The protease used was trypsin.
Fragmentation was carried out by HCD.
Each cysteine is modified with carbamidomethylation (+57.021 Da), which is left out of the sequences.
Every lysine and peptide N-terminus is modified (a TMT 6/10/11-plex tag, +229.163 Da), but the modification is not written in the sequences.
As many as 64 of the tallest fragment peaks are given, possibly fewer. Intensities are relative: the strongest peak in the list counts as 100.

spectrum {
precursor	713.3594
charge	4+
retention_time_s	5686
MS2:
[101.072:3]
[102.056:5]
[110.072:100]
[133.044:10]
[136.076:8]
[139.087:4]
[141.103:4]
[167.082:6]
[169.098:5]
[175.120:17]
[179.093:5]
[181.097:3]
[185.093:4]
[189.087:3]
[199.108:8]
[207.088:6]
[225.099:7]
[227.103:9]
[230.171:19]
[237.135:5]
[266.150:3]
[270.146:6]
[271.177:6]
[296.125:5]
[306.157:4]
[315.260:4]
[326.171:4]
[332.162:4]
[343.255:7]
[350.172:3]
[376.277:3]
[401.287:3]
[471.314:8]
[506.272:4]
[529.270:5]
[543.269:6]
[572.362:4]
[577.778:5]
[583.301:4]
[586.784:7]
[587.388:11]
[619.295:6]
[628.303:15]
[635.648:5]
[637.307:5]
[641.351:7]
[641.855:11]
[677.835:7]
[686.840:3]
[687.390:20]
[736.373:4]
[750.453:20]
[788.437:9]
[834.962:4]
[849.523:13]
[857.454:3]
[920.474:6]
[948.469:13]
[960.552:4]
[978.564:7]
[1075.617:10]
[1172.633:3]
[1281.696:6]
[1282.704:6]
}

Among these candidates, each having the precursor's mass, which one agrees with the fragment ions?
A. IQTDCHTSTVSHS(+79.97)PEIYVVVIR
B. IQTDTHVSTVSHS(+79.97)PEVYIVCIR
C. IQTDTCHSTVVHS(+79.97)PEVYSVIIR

IQTDTCHSTVVHS(+79.97)PEVYSVIIR, candidate C. The counts of b and y ions that match are 9 for A, 6 for B and 18 for C.

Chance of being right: 0.99
Labelled peaks:
101.072	Imm-Q
102.056	Imm-E
110.072	Imm-H
133.044	Imm-C(cam)
136.076	Imm-Y
175.120	y1
189.087	int ST
199.108	int PE-CO
207.088	int HS-H2O
225.099	int HS
227.103	int PE
230.171	intact tag
237.135	int VH
271.177	y2-NH3
315.260	a1
326.171	int PEV
332.162	int VYS-H2O
343.255	b1
350.172	int VYS
401.287	y3
471.314	b2
543.269	b7²⁺
572.362	b3
577.778	b8-H2O²⁺
586.784	b8²⁺
587.388	y5
628.303	b9-H2O²⁺
637.307	b9²⁺
641.351	y11-H3PO4²⁺
641.855	y11-H3PO4²⁺ 13C
677.835	b10-H2O²⁺
686.840	b10²⁺
687.390	b4
736.373	b11²⁺
750.453	y6
788.437	b5
849.523	y7
920.474	a6
948.469	b6
960.552	y8-H2O
978.564	y8
1075.617	y9
1281.696	y11-H3PO4
1282.704	y11-H3PO4 13C